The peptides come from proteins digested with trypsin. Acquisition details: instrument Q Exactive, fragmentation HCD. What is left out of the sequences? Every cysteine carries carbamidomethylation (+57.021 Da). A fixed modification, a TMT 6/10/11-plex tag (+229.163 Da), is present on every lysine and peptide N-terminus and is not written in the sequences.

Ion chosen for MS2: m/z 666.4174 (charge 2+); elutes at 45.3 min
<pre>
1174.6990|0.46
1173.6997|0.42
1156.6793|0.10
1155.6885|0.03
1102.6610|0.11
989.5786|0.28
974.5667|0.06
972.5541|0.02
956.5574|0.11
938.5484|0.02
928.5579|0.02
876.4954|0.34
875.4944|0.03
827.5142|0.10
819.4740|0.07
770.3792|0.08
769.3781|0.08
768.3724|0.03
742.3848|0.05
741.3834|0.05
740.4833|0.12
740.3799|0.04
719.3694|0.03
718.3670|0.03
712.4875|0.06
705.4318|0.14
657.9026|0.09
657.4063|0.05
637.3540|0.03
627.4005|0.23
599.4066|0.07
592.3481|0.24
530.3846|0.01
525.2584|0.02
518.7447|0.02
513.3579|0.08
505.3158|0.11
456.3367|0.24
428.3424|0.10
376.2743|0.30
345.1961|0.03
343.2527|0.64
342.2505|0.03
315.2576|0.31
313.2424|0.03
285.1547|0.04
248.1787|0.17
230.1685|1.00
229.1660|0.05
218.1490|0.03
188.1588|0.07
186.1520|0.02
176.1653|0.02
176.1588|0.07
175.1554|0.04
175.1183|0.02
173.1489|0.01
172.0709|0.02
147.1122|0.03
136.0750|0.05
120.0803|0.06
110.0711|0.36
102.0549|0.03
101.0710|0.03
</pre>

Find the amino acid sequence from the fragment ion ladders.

Precursor m/z 666.4174 at 2+ works out to 1330.820 Da neutral mass.

y ions read from the C-terminal end; the starting point is water plus a proton (19.018):
y1 376.2743: +357.2565 = K(+229.16)
y2 505.3158: +129.0415 = E
y3 592.3481: +87.0323 = S
y4 705.4318: +113.0837 = L/I
y5 819.4740: +114.0422 = N
y6 876.4954: +57.0214 = G
y7 989.5786: +113.0832 = L/I
Between the last y ion and the whole peptide (MH+): 342.25 = L/I with the terminal +229.16

b fragments, read from the N-terminus, starting with one proton (1.007):
b1 343.2527: +342.2454 = L/I with the terminal +229.16
b2 456.3367: +113.0840 = L/I
b3 513.3579: +57.0212 = G
b4 627.4005: +114.0426 = N
b5 740.4833: +113.0828 = L/I
b6 827.5142: +87.0309 = S
b7 956.5574: +129.0432 = E
Subtract the last b ion from the whole peptide (MH+, less water): 357.26 = K(+229.16)

LIGNLSEK matches; calculated mass 1330.823 Da. The steps do not tell L from I, so the letters chosen there are not shown by the ladders.

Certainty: near certain
Marked peaks:
102.0549 → imm. E
172.0709 → internal GN
230.1685 → intact tag
285.1547 → internal IGN
315.2576 → a1
343.2527 → b1
376.2743 → y1
428.3424 → a2
456.3367 → b2
505.3158 → y2
513.3579 → b3
592.3481 → y3
599.4066 → a4
627.4005 → b4
657.4063 → precursor-18(2+)
657.9026 → precursor-17(2+)
705.4318 → y4
712.4875 → a5
740.4833 → b5
819.4740 → y5
827.5142 → b6
876.4954 → y6
928.5579 → a7
938.5484 → b7-18
956.5574 → b7
972.5541 → y7-17
989.5786 → y7